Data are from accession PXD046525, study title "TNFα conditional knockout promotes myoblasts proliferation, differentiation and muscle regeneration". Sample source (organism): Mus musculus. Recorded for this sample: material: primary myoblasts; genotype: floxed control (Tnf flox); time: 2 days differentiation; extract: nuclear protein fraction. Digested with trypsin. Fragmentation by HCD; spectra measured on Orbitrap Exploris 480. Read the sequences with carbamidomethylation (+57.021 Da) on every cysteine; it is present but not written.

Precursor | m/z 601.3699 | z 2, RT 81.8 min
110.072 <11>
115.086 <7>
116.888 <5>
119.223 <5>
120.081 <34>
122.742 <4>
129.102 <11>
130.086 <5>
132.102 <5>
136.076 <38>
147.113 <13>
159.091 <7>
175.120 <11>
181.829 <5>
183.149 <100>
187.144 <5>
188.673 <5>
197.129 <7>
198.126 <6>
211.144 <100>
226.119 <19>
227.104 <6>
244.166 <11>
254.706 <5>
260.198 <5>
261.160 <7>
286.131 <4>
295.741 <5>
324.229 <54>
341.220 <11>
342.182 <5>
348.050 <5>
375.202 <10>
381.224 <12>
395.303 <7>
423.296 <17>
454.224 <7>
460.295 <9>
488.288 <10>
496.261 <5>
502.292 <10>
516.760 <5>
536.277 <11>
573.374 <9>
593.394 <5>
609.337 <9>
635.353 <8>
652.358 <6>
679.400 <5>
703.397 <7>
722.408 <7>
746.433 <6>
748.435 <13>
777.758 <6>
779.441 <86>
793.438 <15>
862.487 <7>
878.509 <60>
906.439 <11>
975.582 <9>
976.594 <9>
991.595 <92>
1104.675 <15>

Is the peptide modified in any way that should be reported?
No.

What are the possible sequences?
1. PILVGLLDHPK - 99%

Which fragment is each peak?
a(2) at 183.149, b(2) at 211.144, y(9) at 991.595, y(7) at 779.441, y(8) at 878.509, b(3) at 324.229, b(4) at 423.296, y(10) at 1104.675, y(1) at 147.113, y(3) at 381.224, y(2) at 244.166, H immonium at 110.072, y(1)-H2O at 129.102, y(5) at 609.337, a(4) at 395.303, b(6) at 593.394, y(1)-NH3 at 130.086

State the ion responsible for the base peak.
The m/z 183.149 peak is a(2), meaning the first 2 residues (PI), charge 1+, minus CO.

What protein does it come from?
Catenin delta-1 (Ctnnd1, P30999), residues 411 to 421; the same sequence is also encoded elsewhere (other genes: 2).

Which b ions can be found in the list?
b2, b3, b4 and b6.